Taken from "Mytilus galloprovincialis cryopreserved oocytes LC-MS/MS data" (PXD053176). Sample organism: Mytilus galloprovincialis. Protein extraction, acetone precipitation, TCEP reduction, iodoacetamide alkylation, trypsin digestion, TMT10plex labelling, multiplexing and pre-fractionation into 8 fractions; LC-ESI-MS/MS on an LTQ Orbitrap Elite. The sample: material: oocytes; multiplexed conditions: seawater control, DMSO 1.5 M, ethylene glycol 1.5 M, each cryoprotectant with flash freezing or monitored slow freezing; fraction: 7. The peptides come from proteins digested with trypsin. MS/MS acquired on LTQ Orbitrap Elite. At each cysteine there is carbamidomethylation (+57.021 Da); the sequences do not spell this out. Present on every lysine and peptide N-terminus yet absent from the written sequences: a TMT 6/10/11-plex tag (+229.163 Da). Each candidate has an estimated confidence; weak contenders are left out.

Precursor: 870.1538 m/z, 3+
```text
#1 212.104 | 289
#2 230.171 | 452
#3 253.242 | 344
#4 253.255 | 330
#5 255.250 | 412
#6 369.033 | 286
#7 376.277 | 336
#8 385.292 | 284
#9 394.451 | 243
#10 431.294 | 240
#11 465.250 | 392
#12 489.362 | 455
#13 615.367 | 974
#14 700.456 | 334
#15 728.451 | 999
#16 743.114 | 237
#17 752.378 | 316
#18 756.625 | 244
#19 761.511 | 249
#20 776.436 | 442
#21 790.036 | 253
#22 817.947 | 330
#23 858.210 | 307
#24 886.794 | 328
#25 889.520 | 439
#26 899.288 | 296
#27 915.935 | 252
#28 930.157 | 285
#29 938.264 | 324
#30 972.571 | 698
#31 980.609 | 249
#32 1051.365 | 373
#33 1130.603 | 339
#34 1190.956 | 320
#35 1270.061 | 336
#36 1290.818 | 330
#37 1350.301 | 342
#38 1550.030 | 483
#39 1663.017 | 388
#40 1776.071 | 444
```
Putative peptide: NTLGLPFPNLPYYIDGDIK
Confidence: high
PTMs: only the fixed ones
Elemental formula: C118[13C]8H192N24[15N]2O33
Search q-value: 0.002
Protein match: glutathione transferase (MGAL_10B052408, A0A8B6CC47)
Taxon: Mytilus galloprovincialis
Order taken from the database: N1-G4, P6-F7, P8-Y13, D15-D17
Fragment matches: 728.451 -> b5+ | 615.367 -> b4+ | 972.571 -> b7+ | 489.362 -> y2+ | 230.171 -> tag ion | 776.436 -> y5+ | 889.520 -> y6+ | 376.277 -> y1+ | 700.456 -> a5+